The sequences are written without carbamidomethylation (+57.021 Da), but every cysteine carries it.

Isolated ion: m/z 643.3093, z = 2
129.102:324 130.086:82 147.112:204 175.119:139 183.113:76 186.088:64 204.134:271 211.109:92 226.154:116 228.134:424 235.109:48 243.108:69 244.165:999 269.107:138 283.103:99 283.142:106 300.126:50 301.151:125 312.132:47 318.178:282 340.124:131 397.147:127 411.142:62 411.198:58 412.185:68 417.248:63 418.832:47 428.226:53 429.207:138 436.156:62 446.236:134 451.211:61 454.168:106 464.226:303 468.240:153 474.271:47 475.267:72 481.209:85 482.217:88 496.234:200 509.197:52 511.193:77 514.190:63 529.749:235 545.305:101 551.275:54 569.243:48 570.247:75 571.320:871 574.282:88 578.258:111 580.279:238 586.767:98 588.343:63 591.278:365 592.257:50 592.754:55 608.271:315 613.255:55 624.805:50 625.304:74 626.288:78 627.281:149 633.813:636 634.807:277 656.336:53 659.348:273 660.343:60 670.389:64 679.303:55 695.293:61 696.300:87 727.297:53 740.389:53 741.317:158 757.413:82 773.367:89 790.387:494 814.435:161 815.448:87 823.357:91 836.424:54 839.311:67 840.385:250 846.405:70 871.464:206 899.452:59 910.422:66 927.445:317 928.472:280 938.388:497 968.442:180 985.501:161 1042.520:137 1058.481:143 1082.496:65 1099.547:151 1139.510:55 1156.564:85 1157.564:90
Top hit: LNMHMNVQNGK (secure, 99%)
Modified residues: none | Formula: C52H88N18O16S2 | Theoretical neutral mass: 1284.6067 Da | Mass error: -2.1 ppm | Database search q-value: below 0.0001 | Protein match: Amyloid-beta precursor protein (APP, P05067) | Location: 41-51 | Organism: Homo sapiens | Measured neutral mass: 1284.604 Da
Interpreted peaks:
* 129.102 = y1-H2O
* 130.086 = y1-NH3
* 147.112 = y1
* 204.134 = y2
* 211.109 = b2-NH3
* 228.134 = b2
* 301.151 = y3-NH3
* 318.178 = y3
* 412.185 = b7-NH3(2+)
* 428.226 = y4-H2O
* 429.207 = y4-NH3
* 446.236 = y4
* 464.226 = y8(2+)
* 468.240 = a4
* 482.217 = int. HMNV
* 496.234 = b4
* 514.190 = int. NMHM
* 529.749 = y9(2+)
* 545.305 = y5
* 578.258 = y10-NH3(2+)
* 586.767 = y10(2+)
* 627.281 = b5
* 659.348 = y6
* 741.317 = b6
* 773.367 = y7-NH3
* 790.387 = y7
* 823.357 = b7-NH3
* 840.385 = b7
* 910.422 = y8-NH3
* 927.445 = y8
* 968.442 = b8
* 1058.481 = y9
* 1082.496 = b9
* 1139.510 = b10

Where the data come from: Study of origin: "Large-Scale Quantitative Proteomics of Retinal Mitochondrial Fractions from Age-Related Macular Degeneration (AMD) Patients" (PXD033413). This sample is of Homo sapiens origin. Conditions of this sample: material: retinal pigment epithelium, organelle-enriched fraction; clinical group: no AMD (Minnesota Grading System stage 1). Digest: trypsin. Data were collected on Orbitrap Fusion Lumos.